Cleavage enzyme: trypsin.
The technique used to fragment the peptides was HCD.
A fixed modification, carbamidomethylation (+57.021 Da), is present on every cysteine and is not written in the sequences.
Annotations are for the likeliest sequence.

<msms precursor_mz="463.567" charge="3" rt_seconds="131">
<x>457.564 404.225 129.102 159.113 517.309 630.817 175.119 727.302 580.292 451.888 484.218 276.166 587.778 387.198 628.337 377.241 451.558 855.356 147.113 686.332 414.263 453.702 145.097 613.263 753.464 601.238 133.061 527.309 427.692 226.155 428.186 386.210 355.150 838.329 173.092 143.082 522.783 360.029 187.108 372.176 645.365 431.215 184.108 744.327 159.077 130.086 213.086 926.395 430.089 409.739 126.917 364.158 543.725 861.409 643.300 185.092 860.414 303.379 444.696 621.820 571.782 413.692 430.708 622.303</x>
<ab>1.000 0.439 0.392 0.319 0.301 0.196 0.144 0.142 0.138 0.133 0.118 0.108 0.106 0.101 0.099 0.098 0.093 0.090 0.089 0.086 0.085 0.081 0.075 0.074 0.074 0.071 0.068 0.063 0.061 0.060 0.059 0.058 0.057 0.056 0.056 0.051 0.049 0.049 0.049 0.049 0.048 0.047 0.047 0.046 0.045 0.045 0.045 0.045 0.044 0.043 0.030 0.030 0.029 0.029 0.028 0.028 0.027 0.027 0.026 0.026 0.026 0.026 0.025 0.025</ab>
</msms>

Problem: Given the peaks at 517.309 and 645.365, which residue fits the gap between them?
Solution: A difference of 128.056 is observed; it matches glutamine (Q), residue mass 128.059.

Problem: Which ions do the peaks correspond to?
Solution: 175.119 y1 | 213.086 b2-NH3 | 276.166 y2 | 364.158 b6-NH3 2+ | 386.210 y3-H2O | 387.198 y3-NH3 | 404.225 y3 | 427.692 b7-H2O 2+ | 428.186 b7-NH3 2+ | 457.564 precursor-H2O 3+ | 484.218 b4-NH3 | 517.309 y4 | 522.783 y8 2+ | 571.782 y9-NH3 2+ | 580.292 y9 2+ | 613.263 b5-NH3 | 622.303 y10-NH3 2+ | 628.337 y5-NH3 | 630.817 y10 2+ | 645.365 y5 | 727.302 b6-NH3 | 744.327 b6 | 855.356 b7-NH3

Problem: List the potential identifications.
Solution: QTDRENQLQTR (prob. 99%)

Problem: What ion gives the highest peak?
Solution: The identity of the m/z 457.564 peak is precursor-H2O 3+: the whole peptide after loss of water.

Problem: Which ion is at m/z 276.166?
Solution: You are looking at y2 at m/z 276.166, which corresponds to the last 2 residues (TR), charge 1+.